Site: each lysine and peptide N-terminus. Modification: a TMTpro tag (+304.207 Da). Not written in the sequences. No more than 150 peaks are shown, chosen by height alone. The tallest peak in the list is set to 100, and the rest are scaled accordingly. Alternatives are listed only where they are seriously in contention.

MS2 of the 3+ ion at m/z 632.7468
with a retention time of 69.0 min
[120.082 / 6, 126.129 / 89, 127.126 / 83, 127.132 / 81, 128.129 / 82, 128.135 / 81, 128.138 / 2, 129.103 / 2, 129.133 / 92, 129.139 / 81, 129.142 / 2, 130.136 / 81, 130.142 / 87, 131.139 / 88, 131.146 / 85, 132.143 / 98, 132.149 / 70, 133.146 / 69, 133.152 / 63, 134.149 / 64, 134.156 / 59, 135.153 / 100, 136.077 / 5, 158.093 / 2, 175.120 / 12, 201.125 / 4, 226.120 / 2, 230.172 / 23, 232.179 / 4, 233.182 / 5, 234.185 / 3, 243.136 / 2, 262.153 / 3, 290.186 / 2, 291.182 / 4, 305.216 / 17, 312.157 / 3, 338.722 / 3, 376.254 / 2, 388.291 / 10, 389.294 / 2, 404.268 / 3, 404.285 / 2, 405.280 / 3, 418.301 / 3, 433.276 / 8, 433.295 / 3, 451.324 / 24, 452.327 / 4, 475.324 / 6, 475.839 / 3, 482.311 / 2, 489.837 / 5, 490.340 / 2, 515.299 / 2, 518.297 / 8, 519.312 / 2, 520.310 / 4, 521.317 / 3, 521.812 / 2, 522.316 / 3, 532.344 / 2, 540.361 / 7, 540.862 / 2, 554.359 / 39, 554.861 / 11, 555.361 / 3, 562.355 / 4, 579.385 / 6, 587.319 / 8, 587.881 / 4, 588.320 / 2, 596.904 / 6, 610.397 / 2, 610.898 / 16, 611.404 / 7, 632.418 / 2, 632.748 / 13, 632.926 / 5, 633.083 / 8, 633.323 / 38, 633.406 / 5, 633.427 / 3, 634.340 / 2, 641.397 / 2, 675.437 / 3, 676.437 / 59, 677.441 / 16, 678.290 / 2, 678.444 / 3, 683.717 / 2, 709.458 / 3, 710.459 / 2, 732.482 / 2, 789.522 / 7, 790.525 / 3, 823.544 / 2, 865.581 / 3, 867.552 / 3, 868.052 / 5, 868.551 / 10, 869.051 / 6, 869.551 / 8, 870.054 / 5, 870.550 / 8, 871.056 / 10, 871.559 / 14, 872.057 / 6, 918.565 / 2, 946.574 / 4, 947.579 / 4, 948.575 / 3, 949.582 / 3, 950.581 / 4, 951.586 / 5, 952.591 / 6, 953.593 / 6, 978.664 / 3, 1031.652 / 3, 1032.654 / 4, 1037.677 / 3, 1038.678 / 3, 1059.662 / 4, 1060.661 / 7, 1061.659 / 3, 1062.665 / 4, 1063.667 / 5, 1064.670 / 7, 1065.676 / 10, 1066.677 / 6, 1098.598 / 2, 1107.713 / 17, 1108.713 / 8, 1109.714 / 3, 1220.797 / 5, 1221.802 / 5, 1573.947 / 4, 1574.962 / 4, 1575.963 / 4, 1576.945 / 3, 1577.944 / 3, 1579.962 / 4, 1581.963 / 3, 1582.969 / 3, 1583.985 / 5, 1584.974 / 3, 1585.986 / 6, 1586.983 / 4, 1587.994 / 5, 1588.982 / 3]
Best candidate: QKLEIPQK
ID confidence: high
Precursor mass error: +8.4 ppm
Share of listed intensity explained: 79%
Bonds covered: 7 of 7
Assignments: 126.13 = tag reporter, 127.13 = tag reporter, 127.13 = tag reporter, 128.13 = tag reporter, 128.14 = tag reporter, 128.14 = tag reporter, 129.13 = tag reporter, 129.14 = tag reporter, 129.14 = tag reporter, 130.14 = tag reporter, 130.14 = tag reporter, 131.14 = tag reporter, 131.15 = tag reporter, 132.14 = tag reporter, 132.15 = tag reporter, 133.15 = tag reporter, 133.15 = tag reporter, 134.15 = tag reporter, 134.16 = tag reporter, 135.15 = tag reporter, 305.22 = whole tag, 338.72 = y3^2+, 405.28 = a1, 433.28 = b1, 433.30 = b2^2+, 451.32 = y1, 452.33 = y1 isotope, 489.84 = b3^2+, 490.34 = b3^2+ isotope, 554.36 = b4^2+, 554.86 = b4^2+ isotope, 555.36 = b4^2+ 2nd isotope, 562.36 = y2-NH3, 579.39 = y2, 610.90 = b5^2+, 611.40 = b5^2+ isotope, 632.75 = prec^3+, 633.08 = prec^3+ isotope, 676.44 = y3, 677.44 = y3 isotope, 678.44 = y3 2nd isotope, 732.48 = y7^2+, 789.52 = y4, 790.53 = y4 isotope, 865.58 = b2, 918.57 = y5, 978.66 = b3, 1031.65 = y6, 1107.71 = b4, 1108.71 = b4 isotope, 1109.71 = b4 2nd isotope, 1220.80 = b5, 1221.80 = b5 isotope

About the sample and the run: Organism(s): Mus musculus. The sample: run type: fraction series; material: neocortex; fraction: basic pH fraction 20. The protein sample was treated with trypsin for digestion. Fragmentation by HCD; spectra measured on Orbitrap Exploris 480.